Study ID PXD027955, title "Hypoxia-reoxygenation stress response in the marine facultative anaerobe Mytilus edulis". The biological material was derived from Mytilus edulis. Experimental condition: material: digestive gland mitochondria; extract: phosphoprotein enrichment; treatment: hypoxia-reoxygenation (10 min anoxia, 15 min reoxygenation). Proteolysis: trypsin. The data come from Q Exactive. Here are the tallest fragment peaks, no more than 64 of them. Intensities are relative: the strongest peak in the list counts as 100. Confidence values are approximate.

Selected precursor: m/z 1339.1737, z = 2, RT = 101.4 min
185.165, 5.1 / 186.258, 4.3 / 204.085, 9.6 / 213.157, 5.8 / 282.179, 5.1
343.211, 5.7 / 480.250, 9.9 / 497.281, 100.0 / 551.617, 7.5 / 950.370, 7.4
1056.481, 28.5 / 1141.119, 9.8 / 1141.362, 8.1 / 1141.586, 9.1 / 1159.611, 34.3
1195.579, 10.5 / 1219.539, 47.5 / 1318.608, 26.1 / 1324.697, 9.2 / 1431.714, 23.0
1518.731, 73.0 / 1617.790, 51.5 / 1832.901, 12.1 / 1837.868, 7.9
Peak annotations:
497.281 y5
1056.481 y10
1219.539 y11 +Y
1318.608 y12 +V
1431.714 y13 +L
1518.731 y14 +S
1617.790 y15 +V
1832.901 y17 +SK
213.157 b2 +VI
1159.611 b11
480.250 y5-NH3
282.179 b3-H2O
1141.586 b11-H2O
185.165 a2
Call: VISLTDDTSKVSLVYGQMNEPPGAR
Probability correct: 0.90
Calculated monoisotopic mass: 2676.3429 Da
Cleavages seen: 9 of 24
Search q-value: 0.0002